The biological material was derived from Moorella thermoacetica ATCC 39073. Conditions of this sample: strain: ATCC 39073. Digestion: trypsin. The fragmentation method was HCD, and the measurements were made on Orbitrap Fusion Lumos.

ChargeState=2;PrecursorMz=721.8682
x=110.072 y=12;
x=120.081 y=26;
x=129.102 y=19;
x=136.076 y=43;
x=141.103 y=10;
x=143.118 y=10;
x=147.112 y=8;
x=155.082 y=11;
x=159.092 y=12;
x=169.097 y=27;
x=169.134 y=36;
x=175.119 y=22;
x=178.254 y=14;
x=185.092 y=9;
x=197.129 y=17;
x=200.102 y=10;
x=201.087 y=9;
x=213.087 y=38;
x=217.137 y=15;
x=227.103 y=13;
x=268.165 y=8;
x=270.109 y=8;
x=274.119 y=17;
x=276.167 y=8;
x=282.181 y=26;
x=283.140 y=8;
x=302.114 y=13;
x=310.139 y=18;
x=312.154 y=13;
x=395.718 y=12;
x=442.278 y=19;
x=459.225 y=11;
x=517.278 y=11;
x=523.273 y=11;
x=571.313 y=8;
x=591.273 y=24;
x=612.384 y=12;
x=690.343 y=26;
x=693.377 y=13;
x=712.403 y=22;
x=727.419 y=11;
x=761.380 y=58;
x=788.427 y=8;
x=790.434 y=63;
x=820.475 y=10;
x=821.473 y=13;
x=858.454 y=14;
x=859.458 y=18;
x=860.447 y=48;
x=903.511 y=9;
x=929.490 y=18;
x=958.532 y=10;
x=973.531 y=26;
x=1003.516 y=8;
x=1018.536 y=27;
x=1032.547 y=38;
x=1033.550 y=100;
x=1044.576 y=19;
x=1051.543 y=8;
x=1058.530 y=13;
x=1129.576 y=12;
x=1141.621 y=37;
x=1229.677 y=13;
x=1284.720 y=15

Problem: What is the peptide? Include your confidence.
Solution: DWPALVAVGEETR
Probability: 0.99

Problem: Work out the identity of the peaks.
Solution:
ion	m/z
y7	761.380
y8	860.447
y11	1141.621
y6	690.343
y9	973.531
internal PAL	282.181
y5	591.273
y1	175.119
y10	1044.576
a2	274.119
b2	302.114
immonium W	159.092
y11(2+)	571.313
y2	276.167